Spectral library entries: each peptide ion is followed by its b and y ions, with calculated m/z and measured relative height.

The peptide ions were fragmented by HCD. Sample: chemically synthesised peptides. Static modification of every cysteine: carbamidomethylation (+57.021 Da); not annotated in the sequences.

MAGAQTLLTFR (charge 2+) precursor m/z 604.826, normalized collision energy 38
175.12	51	y1
203.08	54	b2
260.11	88	b3
322.19	18	y2
331.14	13	b4
423.24	44	y3
536.32	69	y4
649.40	55	y5
750.45	100	y6
878.51	53	y7
949.55	17	y8
1006.57	80	y9
1077.61	31	y10

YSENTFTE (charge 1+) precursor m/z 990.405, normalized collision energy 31
148.06	23	y1
249.11	68	y2
251.10	80	b2
380.15	33	b3
396.18	45	y3
494.19	70	b4
595.24	100	b5
742.30	35	b6

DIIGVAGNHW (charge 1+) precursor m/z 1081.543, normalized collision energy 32
229.12	13	b2
342.16	100	y2
342.20	10	b3
399.22	43	b4
456.20	16	y3
498.29	17	b5
513.22	41	y4
569.33	9	b6
584.26	66	y5
626.35	7	b7
683.33	13	y6
740.35	51	y7
853.43	21	y8
877.45	36	b9
966.52	7	y9

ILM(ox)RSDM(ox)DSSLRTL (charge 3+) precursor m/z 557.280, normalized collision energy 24
132.10	8	y1
227.18	31	b2
497.72	15	b8++
502.33	15	y4
541.24	15	b9++
589.37	31	y5
648.81	8	y11++
676.40	15	y6
722.33	100	y12++
778.87	62	y13++
791.43	15	y7

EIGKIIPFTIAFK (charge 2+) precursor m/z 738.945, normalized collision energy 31
147.11	12	y1
243.13	7	b2
294.18	21	y2
300.16	2	b3
365.22	18	y3
428.25	9	b4
478.30	7	y4
500.30	3	b9++
541.33	25	b5
556.84	1	b10++
579.35	5	y5
589.37	4	y10++
592.36	1	b11++
617.88	14	y11++
654.42	18	b6
674.42	5	y12++
726.42	2	y6
823.47	100	y7
898.54	2	b8
936.56	47	y8
999.59	7	b9
1049.64	39	y9
1112.67	2	b10
1177.73	2	y10
1183.71	3	b11
1234.76	13	y11
1330.78	1	b12

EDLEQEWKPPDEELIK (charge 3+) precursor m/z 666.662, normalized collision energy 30
147.11	8	y1
245.08	18	b2
260.20	5	y2
316.19	3	y5++
358.16	4	b3
373.28	3	y3
422.23	3	y7++
470.75	39	y8++
487.20	3	b4
502.32	2	y4
534.80	22	y9++
615.26	2	b5
627.84	5	y10++
631.37	7	y5
692.36	9	y11++
744.30	2	b6
746.39	4	y6
756.39	20	y12++
820.91	21	y13++
843.45	20	y7
877.45	12	y14++
934.97	4	y15++
940.50	100	y8
1068.59	5	y9
1254.67	3	y10

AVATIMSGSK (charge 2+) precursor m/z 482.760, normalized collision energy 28
147.11	4	y1
171.11	37	b2
234.14	2	y2
242.15	7	b3
291.17	3	y3
311.67	1	y6++
343.20	3	b4
378.20	9	y4
509.24	17	y5
622.32	18	y6
723.37	30	y7
794.41	100	y8
893.48	2	y9

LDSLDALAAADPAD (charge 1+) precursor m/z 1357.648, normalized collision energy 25
302.13	40	y3
316.15	5	b3
417.16	13	y4
544.26	14	b5
559.24	10	y6
615.30	70	b6
630.27	45	y7
728.38	69	b7
743.36	17	y8
799.42	93	b8
814.39	5	y9
870.46	96	b9
941.49	61	b10
1056.52	100	b11
1153.57	4	b12
1224.61	6	b13

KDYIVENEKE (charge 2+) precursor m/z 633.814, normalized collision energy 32
148.06	22	y1
244.13	81	b2
276.16	100	y2
405.20	19	y3
407.19	41	b3
519.24	48	y4
520.28	52	b4
619.34	52	b5
648.28	59	y5
747.35	89	y6
860.44	33	y7
862.43	15	b7
991.47	41	b8
1023.50	44	y8
1138.53	48	y9

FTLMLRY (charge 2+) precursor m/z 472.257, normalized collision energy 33
182.08	10	y1
249.12	15	b2
338.18	4	y2
451.27	21	y3
582.31	54	y4
695.39	100	y5
796.44	47	y6

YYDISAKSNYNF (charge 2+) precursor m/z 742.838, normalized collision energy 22
166.09	11	y1
280.13	35	y2
327.13	50	b2
442.16	100	b3
521.75	1	b9++
522.26	1	y9++
555.24	22	b4
557.24	1	y4
603.28	7	b10++
642.28	11	b5
644.27	4	y5
660.30	28	b11++
661.31	17	y11++
713.31	8	b6
772.36	17	y6
841.41	4	b7
843.40	24	y7
928.44	3	b8
930.43	79	y8
1042.48	8	b9
1043.52	23	y9
1158.54	59	y10
1205.55	27	b10
1319.59	6	b11
1321.61	9	y11

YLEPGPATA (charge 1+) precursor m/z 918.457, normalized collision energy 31
191.10	4	y2
277.15	6	b2
359.19	25	y4
416.21	10	y5
513.27	100	y6
560.27	1	b5
642.31	2	y7
728.36	1	b7